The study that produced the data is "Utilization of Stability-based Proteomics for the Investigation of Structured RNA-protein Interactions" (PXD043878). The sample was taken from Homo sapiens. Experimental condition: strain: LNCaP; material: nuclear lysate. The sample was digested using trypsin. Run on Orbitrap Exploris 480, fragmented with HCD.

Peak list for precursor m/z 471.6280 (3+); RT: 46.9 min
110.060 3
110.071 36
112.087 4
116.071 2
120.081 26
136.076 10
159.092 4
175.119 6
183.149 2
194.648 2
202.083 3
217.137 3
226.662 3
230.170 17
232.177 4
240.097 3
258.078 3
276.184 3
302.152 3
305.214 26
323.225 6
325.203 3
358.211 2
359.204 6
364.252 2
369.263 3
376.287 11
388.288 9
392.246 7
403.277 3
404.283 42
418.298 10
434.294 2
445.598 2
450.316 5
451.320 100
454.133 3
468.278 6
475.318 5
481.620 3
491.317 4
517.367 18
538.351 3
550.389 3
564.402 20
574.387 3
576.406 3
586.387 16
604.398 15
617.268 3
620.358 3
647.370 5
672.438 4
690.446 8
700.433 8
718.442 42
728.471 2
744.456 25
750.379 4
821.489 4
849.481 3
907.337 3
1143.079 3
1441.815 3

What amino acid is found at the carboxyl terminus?
Lysine (K).

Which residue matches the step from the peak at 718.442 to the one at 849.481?
The observed gap, 131.039, agrees with the residue mass of methionine (M), 131.040.

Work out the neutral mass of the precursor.
1411.862 Da, i.e. (m/z − 1.00728) × 3.

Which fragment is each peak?
202.083: int. SN; 305.214: whole tag; 376.287: a1+; 404.283: b1+; 434.294: y1-NH3+; 451.320: y1+; 517.367: b2+; 564.402: y2+; 576.406: a3+; 586.387: b3-H2O+; 604.398: b3+; 690.446: a4+; 700.433: b4-H2O+; 718.442: b4+; 821.489: a5+; 849.481: b5+

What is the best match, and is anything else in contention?
(+304.21)-VLSNMIK(+304.21)
Estimated confidence: 99%

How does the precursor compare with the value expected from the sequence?
Theoretical m/z = 471.6312, thus error = -6.8 ppm.